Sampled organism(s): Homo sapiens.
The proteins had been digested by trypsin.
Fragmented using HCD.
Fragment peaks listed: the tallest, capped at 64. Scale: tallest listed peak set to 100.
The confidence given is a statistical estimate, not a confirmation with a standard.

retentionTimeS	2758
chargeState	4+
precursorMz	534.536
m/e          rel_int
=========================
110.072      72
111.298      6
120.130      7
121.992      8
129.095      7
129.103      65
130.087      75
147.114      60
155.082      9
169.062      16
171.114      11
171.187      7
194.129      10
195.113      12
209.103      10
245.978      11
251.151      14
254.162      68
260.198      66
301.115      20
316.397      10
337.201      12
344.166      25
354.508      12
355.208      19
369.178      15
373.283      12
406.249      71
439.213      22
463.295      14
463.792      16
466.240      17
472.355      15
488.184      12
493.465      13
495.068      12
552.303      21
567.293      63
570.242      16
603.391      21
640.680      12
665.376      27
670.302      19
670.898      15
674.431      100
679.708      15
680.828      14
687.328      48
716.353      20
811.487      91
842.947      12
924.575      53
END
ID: TPRPGC[+57.0215]Q[+0.9840]GQDLLHAMVLLK - 0.50 or TPRPGC[+57.0215]QGQ[+0.9840]DLLHAMVLLK - 0.40 or TPRPGC[+57.0215]QGQDLLHAMVLLK via the M+1 peak - 0.05
Protein: TIR domain-containing adapter molecule 1 (TICAM1, Q8IUC6) | Protein positions: 32-50 | Taxon: Homo sapiens | Neutral mass: 2134.115 Da
Annotated peaks, assuming the first: y1 (147.114); y2 (260.198); y3 (373.283); y4 (472.355); y5 (603.391); y6 (674.431); y7 (811.487); y7^2 (406.249); y8 (924.575); b3 (355.208); y1-H2O (129.103); y1-NH3 (130.087); b3-H2O (337.201); a2 (171.114); internal PG (155.082); internal HA (209.103); internal LH (251.151); internal PR (254.162); internal GQD (301.115); internal HAMV (439.213); Imm-H (110.072)